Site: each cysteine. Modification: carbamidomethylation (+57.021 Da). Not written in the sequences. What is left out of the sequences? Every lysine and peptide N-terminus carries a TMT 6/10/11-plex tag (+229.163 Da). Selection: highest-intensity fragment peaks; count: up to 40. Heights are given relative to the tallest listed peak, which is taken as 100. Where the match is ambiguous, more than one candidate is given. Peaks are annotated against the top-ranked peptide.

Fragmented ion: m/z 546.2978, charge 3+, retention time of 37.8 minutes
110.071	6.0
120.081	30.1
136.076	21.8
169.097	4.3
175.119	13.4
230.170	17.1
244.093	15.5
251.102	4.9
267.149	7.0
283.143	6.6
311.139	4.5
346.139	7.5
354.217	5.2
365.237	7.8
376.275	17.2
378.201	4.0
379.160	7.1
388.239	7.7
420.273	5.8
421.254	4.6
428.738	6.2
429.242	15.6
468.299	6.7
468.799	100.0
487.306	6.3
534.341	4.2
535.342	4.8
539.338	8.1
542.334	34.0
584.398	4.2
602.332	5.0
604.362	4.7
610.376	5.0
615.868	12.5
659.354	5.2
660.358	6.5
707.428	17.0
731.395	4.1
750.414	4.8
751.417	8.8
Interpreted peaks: 120.081 = imm F, 136.076 = imm Y, 230.170 = cleaved tag, 354.217 = y(4)(2+), 376.275 = y(1), 539.338 = y(2), 610.376 = y(3), 707.428 = y(4)
Putative peptide: AGDYFFPAYK
Conf.: fairly confident
Close rivals: -
Chemical formula: C75[13C]8H115N13[15N]2O19
Calculated mass: 1635.8703 Da
Error: +0.8 ppm
Intensity explained: 26%
Cleavages seen: 4 of 9
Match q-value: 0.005
Precursor neutral mass: 1635.872 Da
Order not fixed by the main ion series: A1-F6

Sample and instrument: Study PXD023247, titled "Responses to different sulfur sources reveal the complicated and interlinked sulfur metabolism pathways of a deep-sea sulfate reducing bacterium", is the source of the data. The sample was prepared from Oceanidesulfovibrio marinus. Sample conditions: run type: fraction series; strain: CS1; material: cells. Peptides were generated by digestion with trypsin. Mass spectrometer Q Exactive Plus, fragmentation HCD.